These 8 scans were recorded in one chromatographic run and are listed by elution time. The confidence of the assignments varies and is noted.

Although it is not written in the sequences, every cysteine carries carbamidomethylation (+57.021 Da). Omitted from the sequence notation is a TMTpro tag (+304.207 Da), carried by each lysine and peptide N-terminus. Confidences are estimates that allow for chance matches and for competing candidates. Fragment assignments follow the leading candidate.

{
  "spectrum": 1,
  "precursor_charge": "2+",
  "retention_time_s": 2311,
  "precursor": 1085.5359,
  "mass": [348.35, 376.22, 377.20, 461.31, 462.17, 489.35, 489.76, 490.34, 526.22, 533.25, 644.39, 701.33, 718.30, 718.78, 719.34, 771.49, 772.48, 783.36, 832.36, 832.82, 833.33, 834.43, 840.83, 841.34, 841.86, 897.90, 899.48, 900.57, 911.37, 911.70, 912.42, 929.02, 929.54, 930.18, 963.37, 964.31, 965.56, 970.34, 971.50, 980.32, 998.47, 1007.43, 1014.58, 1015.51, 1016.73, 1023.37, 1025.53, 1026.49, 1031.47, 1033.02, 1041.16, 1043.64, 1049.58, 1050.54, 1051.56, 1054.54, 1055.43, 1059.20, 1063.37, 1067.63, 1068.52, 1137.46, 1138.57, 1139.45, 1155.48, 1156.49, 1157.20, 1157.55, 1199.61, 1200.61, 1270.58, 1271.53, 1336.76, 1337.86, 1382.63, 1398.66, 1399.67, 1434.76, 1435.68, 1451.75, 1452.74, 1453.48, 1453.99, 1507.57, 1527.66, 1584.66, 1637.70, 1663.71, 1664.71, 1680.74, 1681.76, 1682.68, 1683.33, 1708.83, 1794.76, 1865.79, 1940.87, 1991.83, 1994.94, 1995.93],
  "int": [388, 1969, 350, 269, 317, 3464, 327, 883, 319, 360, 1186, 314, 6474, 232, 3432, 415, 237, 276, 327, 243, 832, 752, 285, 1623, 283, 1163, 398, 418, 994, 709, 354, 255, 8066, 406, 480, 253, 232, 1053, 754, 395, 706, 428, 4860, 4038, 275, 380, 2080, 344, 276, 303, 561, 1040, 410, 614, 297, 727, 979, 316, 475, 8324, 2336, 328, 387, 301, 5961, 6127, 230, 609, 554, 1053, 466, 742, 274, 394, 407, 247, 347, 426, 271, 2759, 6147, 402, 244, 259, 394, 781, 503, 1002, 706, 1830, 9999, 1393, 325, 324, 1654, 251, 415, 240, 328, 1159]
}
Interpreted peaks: 462.17: y4, 533.25: y5 +A, 718.30: y7 +GQ, 833.33: y8 +D, 970.34: y9 +H, 1155.48: y11 +GQ, 1270.58: y12 +D, 1399.67: y13 +Q(deam), 1527.66: y14 +Q, 1584.66: y15 +G, 1681.76: y16 +P, 841.34: y16^2, 1794.76: y17 +L, 897.90: y17^2, 376.22: b1 +A, 489.35: b2 +L, 771.49: b5 +PGQ, 900.57: b6 +Q(deam), 1200.61: b9 +DGQ, 1452.74: b11 +HD, 1637.70: b13 +GQ, 1708.83: b14 +A, 1995.93: b17 +GTE, 644.39: y6-NH3, 701.33: y7-NH3, 1137.46: y11-H2O, 1382.63: y13-NH3, 1663.71: y16-H2O, 998.47: b7-NH3, 1054.54: b8-H2O, 1055.43: b8-NH3, 1434.76: b11-H2O, 348.35: a1, 461.31: a2, 1680.74: a14, 377.20: b1 isotope, 772.48: b5 isotope, 971.50: y9 isotope, 1682.68: y16 isotope
Top hit: ALPGQQ(deam)DGQHDGQAGTER
Posterior probability: 0.40
Alternatives: ALPGQQDGQ(deam)HDGQAGTER (prob. 0.30); ALPGQQDGQHDGQ(deam)AGTER (prob. 0.10); ALPGQ(deam)QDGQHDGQAGTER (prob. 0.10)
Protein's organism: Streptomyces formicae

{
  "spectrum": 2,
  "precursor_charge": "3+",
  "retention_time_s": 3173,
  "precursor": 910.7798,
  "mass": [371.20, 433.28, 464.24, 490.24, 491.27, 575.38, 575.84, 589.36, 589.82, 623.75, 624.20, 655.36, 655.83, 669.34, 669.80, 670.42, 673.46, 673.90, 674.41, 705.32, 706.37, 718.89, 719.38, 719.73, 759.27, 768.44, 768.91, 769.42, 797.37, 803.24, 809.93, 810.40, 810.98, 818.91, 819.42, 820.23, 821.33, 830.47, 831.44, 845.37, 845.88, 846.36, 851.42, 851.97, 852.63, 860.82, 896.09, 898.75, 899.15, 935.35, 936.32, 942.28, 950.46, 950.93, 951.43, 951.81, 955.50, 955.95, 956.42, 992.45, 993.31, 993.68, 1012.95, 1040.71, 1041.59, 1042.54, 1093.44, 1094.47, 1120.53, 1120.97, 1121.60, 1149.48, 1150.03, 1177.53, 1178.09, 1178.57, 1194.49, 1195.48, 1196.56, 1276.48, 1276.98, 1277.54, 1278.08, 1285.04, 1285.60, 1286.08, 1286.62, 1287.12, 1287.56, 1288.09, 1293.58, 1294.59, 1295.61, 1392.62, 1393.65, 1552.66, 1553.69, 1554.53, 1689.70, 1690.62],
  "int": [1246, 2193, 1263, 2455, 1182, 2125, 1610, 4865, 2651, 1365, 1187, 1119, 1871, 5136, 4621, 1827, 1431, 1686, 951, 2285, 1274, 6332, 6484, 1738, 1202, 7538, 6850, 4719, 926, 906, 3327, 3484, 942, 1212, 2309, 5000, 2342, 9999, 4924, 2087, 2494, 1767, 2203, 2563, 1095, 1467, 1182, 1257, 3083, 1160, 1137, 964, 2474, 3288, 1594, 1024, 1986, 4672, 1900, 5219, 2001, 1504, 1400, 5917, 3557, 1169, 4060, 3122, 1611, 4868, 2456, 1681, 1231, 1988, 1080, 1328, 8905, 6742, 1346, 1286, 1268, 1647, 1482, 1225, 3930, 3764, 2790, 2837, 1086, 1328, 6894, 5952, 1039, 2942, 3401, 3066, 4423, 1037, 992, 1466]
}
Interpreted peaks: 490.24: y4, 820.23: y7 +NTD, 935.35: y8 +D, 992.45: y9 +G, 1093.44: y10 +T, 1194.49: y11 +T, 1293.58: y12 +V, 1392.62: y13 +V, 1552.66: y14 +C, 1689.70: y15 +H, 845.37: y15^2, 950.93: y17^2 +PL, 433.28: b2 +GA, 830.47: b7, 1040.71: b9 +PL, 589.36: b10^2 +H, 669.34: b11^2 +C, 719.38: b12^2 +V, 768.44: b13^2 +V, 819.42: b14^2 +T, 955.95: b17^2 +TGD, 1120.97: b20^2 +NTD, 1278.08: b23^2 +NNS, 809.93: b14-H2O^2, 821.33: y7 isotope, 831.44: b7 isotope, 993.31: y9 isotope, 1041.59: b9 isotope, 1094.47: y10 isotope, 1195.48: y11 isotope, 1294.59: y12 isotope
Top hit: GAPATGAPLHCVVTTGDNTDNNSR isolated at M+1
Posterior probability: 0.98
Modified residues: only the fixed ones; Formula: C105[13C]7H182N34[15N]2O41S; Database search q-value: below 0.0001; Protein's organism: Streptomyces formicae

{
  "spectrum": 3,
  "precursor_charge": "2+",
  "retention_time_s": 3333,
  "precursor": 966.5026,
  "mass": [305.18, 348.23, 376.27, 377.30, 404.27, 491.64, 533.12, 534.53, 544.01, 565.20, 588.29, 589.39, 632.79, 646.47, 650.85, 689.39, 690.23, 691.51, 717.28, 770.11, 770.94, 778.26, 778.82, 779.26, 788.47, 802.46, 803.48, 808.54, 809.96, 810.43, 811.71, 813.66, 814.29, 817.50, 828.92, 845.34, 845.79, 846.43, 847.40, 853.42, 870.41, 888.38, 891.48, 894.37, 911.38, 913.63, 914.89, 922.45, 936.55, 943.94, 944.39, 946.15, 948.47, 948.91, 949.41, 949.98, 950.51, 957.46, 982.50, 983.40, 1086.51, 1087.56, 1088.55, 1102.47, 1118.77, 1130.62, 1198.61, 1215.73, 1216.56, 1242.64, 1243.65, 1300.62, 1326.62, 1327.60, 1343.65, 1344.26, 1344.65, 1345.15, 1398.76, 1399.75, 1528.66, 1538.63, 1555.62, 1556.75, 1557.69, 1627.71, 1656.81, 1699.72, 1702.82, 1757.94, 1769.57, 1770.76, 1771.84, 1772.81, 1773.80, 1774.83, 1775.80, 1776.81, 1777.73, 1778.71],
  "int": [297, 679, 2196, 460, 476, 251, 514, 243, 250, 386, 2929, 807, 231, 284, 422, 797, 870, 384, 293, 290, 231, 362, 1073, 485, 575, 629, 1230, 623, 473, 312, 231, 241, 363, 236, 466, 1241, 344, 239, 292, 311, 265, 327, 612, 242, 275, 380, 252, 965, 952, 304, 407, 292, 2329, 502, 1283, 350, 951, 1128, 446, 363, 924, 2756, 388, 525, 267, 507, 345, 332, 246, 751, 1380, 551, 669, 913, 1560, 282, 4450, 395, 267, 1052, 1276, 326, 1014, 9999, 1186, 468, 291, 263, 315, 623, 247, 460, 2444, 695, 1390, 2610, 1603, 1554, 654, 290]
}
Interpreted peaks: 404.27: y3 +QTR, 533.12: y4 +E, 802.46: y7 +LGV, 1086.51: y9 +HF, 1344.65: y11 +Q(deam)E, 1556.75: y13 +PD, 778.82: y13^2, 376.27: b1 +A, 588.29: b3 +PD, 717.28: b4 +Q(deam), 846.43: b5 +E, 1130.62: b7 +HF, 1243.65: b8 +L, 1300.62: b9 +G, 1399.75: b10 +V, 1528.66: b11 +E, 1656.81: b12 +Q, 1757.94: b13 +T, 1198.61: y10-NH3, 1326.62: y11-H2O, 1327.60: y11-NH3, 1538.63: y13-H2O, 348.23: a1, 957.46: parent-H2O^2, 377.30: b1 isotope, 589.39: b3 isotope, 1557.69: y13 isotope
Top hit: APDQ(deam)EHFLGVEQTR
Posterior probability: 0.80
Alternatives: APDQEHFLGVEQTR isolated at M+1 (prob. 0.10)

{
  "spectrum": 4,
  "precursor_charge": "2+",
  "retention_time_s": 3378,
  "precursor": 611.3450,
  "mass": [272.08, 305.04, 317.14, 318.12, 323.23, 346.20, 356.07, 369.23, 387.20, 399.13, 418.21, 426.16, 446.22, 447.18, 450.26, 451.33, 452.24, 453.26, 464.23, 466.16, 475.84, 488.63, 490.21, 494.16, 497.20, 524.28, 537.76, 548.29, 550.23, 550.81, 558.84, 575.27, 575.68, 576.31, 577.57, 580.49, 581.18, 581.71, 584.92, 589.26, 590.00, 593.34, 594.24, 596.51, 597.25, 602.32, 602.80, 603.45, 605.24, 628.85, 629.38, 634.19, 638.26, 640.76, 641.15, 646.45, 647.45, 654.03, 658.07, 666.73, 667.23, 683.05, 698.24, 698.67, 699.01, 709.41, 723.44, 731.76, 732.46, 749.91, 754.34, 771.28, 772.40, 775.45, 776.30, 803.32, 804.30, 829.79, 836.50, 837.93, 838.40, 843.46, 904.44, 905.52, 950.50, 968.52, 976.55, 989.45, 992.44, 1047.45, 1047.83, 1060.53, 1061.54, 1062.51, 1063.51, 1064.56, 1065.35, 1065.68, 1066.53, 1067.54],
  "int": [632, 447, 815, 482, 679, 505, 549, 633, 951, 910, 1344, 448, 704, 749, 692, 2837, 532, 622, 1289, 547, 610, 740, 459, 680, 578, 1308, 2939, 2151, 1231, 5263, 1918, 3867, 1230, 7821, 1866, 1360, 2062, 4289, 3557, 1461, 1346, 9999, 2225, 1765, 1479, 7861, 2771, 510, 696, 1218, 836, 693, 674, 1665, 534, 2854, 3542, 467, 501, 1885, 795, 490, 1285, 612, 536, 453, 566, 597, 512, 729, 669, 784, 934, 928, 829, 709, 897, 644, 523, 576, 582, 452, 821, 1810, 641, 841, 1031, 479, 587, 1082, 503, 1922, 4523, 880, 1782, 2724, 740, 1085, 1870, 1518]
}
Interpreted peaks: 317.14: y3 +AAR, 446.22: y4 +E, 575.27: y5 +E, 803.32: y7 +LD, 418.21: b1 +I, 646.45: b3 +LD, 775.45: b4 +E, 904.44: b5 +E, 602.32: parent-H2O^2
Top hit: ILDEEAAR isolated at M+1
Posterior probability: 0.30

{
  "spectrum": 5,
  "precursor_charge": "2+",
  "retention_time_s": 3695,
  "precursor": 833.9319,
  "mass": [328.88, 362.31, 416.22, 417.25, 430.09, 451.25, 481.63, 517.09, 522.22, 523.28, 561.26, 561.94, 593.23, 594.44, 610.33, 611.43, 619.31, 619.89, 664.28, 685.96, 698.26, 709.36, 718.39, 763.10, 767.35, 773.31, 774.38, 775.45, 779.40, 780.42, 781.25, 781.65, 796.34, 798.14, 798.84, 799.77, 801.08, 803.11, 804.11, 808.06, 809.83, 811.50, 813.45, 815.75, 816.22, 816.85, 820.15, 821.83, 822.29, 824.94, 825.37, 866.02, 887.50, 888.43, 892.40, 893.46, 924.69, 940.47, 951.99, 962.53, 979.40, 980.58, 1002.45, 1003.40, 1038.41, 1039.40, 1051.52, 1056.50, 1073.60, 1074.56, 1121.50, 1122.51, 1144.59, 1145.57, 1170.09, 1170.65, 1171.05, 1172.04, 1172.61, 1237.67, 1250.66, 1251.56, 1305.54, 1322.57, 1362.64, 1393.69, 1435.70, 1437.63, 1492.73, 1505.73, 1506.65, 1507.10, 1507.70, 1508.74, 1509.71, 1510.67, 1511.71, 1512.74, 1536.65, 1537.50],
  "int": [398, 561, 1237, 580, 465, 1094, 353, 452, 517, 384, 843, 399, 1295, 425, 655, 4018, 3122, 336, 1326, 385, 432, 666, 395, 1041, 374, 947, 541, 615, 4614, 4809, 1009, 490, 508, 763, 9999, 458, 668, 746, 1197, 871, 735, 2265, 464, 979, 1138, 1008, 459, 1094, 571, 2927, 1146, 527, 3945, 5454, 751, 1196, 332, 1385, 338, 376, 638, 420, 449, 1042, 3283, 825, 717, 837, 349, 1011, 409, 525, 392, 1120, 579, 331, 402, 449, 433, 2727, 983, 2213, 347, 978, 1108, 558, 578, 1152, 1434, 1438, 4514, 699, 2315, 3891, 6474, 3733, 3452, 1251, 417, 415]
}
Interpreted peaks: 416.22: y4, 887.50: y9, 1002.45: y10 +D, 1073.60: y11 +A, 1144.59: y12 +A, 362.31: b1 +G, 522.22: b2 +C, 593.23: b3 +A, 664.28: b4 +A, 779.40: b5 +D, 892.40: b6 +L, 979.40: b7 +S, 1121.50: b9 +AA, 1250.66: b10 +E, 1056.50: y11-NH3, 825.37: parent-NH3^2, 980.58: b7 isotope
Top hit: GCAADLSAAEAAVR isolated at M+1
Posterior probability: 0.90
Modified residues: only the fixed ones; Formula: C62[13C]7H117N19[15N]2O24S; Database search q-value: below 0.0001; Protein's organism: Streptomyces formicae

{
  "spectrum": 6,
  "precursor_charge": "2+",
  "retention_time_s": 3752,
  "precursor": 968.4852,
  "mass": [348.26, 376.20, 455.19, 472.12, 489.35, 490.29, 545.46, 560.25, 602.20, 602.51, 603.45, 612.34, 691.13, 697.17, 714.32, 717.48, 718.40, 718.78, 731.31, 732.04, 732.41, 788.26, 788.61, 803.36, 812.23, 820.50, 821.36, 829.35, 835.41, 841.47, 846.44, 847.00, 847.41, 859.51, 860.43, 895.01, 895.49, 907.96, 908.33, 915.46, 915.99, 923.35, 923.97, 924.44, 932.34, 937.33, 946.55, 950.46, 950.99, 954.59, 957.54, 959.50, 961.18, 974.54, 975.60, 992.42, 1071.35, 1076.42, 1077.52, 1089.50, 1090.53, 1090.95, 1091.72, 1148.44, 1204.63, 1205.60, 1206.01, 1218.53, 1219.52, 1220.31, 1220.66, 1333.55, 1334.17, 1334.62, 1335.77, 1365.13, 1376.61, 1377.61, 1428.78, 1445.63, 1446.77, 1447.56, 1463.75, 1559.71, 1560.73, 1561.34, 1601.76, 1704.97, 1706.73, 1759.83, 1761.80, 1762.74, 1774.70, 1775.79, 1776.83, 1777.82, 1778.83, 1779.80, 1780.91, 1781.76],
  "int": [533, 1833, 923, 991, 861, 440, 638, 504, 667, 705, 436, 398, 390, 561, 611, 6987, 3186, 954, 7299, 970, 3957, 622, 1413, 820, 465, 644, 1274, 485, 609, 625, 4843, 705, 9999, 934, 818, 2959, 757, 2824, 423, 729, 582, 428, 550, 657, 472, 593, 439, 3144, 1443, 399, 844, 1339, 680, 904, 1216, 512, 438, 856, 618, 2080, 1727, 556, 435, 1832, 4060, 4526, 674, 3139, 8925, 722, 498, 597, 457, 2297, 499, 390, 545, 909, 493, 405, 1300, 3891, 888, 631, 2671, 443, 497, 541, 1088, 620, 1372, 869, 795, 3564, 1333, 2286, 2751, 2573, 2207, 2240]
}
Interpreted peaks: 731.31: y7, 846.44: y8 +D, 1076.42: y10 +DD, 1218.53: y12 +AA, 1333.55: y13 +D, 1446.77: y14 +L, 1559.71: y15 +L, 376.20: b1 +A, 489.35: b2 +L, 602.51: b3 +L, 717.48: b4 +D, 788.61: b5 +A, 859.51: b6 +A, 974.54: b7 +D, 1089.50: b8 +D, 1204.63: b9 +D, 1376.61: b11 +AT, 1463.75: b12 +S, 1560.73: b13 +P, 455.19: y4-NH3, 714.32: y7-NH3, 829.35: y8-NH3, 841.47: b6-H2O, 957.54: b7-NH3, 1445.63: b12-H2O, 348.26: a1, 946.55: a7, 472.12: y4 or y9-H2O^2, 718.40: b4 isotope, 1077.52: y10 isotope, 1090.53: b8 isotope
Top hit: ALLDAADDDATSPAER isolated at M+1
Posterior probability: 0.99
Modified residues: only the fixed ones; Formula: C74[13C]7H132N20[15N]2O32; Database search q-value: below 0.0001; Protein's organism: Streptomyces formicae

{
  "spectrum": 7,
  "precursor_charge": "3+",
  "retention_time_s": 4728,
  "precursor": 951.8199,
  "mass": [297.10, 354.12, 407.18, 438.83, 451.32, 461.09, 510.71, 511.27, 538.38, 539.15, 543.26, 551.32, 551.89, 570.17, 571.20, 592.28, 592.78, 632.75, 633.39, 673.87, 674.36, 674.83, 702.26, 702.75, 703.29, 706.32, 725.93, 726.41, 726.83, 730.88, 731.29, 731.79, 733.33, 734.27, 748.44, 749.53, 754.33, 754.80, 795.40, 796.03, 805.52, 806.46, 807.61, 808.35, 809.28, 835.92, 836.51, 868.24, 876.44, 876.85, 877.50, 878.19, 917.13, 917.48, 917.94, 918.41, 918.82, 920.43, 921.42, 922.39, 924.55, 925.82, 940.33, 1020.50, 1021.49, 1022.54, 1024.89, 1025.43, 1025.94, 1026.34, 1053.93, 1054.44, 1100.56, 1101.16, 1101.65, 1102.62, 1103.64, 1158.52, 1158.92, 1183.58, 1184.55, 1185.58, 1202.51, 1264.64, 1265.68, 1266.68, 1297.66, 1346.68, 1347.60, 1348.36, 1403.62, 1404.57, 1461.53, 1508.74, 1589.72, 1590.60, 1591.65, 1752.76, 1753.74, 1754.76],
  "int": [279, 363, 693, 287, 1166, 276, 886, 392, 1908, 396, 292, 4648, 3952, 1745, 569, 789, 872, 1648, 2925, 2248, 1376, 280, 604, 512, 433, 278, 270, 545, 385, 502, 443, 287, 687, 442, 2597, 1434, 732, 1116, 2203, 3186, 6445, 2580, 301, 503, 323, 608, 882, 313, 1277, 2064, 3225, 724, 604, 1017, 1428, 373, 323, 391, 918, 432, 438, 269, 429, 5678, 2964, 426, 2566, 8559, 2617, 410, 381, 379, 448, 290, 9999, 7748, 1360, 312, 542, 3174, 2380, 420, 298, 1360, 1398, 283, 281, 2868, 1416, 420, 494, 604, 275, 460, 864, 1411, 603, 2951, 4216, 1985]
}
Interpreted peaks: 451.32: y1 +K, 538.38: y2 +S, 748.44: y4 +PL, 805.52: y5 +G, 876.44: y6 +A, 438.83: y6^2, 1101.65: y8 +PQ, 551.32: y8^2, 1264.64: y9 +Y, 725.93: y11^2 +GE, 754.80: y12^2 +G, 835.92: y13^2 +Y, 917.94: y14^2 +Y, 808.35: b5, 921.42: b6 +L, 1020.50: b7 +V, 1183.58: b8 +Y, 1346.68: b9 +Y, 673.87: b9^2, 1403.62: b10 +G, 702.26: b10^2, 730.88: b11^2 +G, 1589.72: b12 +E, 795.40: b12^2, 1752.76: b13 +Y, 876.85: b13^2, 1025.43: b16^2 +PQA, 1158.52: b19^2 +GPL, 749.53: y4 isotope, 806.46: y5 isotope, 809.28: b5 isotope, 922.39: b6 isotope, 1021.49: b7 isotope, 1102.62: y8 isotope, 1184.55: b8 isotope, 1347.60: b9 isotope
Top hit: N(deam)SDADLVYYGGEYPQAGPLSK
Posterior probability: 0.85
Modified residues: deamidation on N1; Formula: C116[13C]14H195N25[15N]4O42; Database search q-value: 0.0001; Protein's organism: Streptomyces formicae

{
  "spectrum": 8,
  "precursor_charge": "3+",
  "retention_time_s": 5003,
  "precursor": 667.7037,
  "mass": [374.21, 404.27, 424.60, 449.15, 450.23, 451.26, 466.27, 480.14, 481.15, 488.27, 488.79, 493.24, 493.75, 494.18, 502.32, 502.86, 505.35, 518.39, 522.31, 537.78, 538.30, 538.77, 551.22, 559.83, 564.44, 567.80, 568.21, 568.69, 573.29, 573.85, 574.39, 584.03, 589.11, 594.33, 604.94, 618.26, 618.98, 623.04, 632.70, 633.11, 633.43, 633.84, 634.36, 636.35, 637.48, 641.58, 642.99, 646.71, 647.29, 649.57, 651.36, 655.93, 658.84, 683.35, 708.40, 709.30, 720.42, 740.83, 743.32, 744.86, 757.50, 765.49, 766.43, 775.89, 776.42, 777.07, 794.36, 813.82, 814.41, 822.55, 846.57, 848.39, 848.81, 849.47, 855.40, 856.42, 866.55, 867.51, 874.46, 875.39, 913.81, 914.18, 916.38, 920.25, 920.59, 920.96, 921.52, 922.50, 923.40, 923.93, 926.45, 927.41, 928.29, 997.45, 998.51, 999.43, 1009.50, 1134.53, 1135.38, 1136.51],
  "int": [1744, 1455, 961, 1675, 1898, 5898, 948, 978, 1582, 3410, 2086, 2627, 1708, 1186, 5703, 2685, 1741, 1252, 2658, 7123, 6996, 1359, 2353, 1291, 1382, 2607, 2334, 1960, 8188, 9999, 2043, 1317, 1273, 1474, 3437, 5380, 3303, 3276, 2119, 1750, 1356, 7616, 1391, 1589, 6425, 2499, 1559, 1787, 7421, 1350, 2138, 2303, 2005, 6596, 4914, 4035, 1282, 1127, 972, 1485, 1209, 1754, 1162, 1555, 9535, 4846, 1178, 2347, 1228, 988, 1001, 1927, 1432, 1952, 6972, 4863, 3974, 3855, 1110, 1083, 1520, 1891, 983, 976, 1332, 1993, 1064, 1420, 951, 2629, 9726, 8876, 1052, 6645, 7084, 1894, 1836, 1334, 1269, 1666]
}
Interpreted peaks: 488.27: y4, 651.36: y5 +Y, 708.40: y6 +G, 855.40: y7 +F, 926.45: y8 +A, 997.45: y9 +A, 1134.53: y10 +H, 567.80: y10^2, 618.26: y11^2 +T, 404.27: b1 +V, 765.49: b4 +FIT, 866.55: b5 +T, 502.32: b6^2 +H, 537.78: b7^2 +A, 573.29: b8^2 +A, 647.29: b9^2 +F, 856.42: y7 isotope
Top hit: VFITTHAAFGYLAER isolated at M+1
Posterior probability: 0.99
Modified residues: only the fixed ones; Formula: C88[13C]7H143N21[15N]2O24; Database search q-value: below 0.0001; Protein's organism: Streptomyces formicae

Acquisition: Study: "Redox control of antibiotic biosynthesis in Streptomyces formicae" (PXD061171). The sample was prepared from Streptomyces formicae. Sample conditions: material: whole-cell biomass; medium: SFM agar; time: 5 days growth. Protease used: trypsin. Mass spectrometer Orbitrap Eclipse, fragmentation CID. The fragment scans are low resolution (about ±0.5 m/z).